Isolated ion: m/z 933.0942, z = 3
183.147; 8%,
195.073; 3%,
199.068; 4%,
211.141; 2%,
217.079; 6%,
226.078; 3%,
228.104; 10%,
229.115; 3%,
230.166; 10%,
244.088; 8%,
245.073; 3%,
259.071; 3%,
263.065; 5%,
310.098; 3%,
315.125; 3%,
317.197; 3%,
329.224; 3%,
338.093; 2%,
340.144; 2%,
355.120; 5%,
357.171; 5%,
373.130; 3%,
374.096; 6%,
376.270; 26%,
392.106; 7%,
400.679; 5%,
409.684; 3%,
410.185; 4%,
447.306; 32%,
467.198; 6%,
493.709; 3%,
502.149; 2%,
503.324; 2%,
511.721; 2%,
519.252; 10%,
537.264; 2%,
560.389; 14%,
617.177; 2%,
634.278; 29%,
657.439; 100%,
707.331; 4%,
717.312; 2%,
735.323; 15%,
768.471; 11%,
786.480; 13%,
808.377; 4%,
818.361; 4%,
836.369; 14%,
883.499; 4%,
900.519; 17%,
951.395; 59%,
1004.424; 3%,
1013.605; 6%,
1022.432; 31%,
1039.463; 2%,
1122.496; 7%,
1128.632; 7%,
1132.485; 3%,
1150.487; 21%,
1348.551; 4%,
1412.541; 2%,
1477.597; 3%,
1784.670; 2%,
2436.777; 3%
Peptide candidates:
1. [+229.1629]-SSDDTTDAQM[+15.9949]DEQDLNEPLAK[+229.1629] (confidence 99%)
Mods: a TMT 6/10/11-plex tag on the N-terminus, oxidation on M10 and a TMT 6/10/11-plex tag on K21
Chemical formula: C108[13C]8H187N27[15N]2O48S
Theoretical neutral mass: 2796.3013 Da
Intensity explained: 89%
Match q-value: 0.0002
Taxon: Mus musculus
Peak annotations: 183.147 (internal PL-CO), 199.068 (internal DT-H2O), 211.141 (internal PL), 217.079 (internal DT), 229.115 (internal DL), 230.166 (tag ion), 244.088 (internal QD), 245.073 (internal DE), 263.065 (internal M[+15.9949]D), 315.125 (internal DAQ), 317.197 (b1), 329.224 (y4²⁺), 355.120 (internal DEQ-H2O), 357.171 (internal QDL), 373.130 (internal DEQ), 374.096 (internal M[+15.9949]DE-H2O), 376.270 (y1), 392.106 (internal M[+15.9949]DE), 447.306 (y2), 519.252 (b3), 560.389 (y3), 634.278 (b4), 657.439 (y4), 707.331 (a5), 717.312 (b5-H2O), 735.323 (b5), 768.471 (y5-H2O), 786.480 (y5), 808.377 (a6), 818.361 (b6-H2O), 836.369 (b6), 883.499 (y6-NH3), 900.519 (y6), 951.395 (b7), 1004.424 (b8-H2O), 1013.605 (y7), 1022.432 (b8), 1122.496 (a9), 1128.632 (y8), 1132.485 (b9-H2O), 1150.487 (b9), 1348.551 (b11-CH4SO), 1412.541 (b11), 1477.597 (b12-CH4SO), 1784.670 (b14)

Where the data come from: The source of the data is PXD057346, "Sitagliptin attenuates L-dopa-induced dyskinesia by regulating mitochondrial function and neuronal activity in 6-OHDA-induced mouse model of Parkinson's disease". The sample was sourced from Mus musculus. Sample conditions: run type: fraction series; material: striatum; mixed conditions: vehicle + L-dopa and sitagliptin + L-dopa; fraction: fraction 09. Enzyme used for proteolysis: trypsin. Peptides were fragmented with HCD and the spectra were recorded on Orbitrap Exploris 240.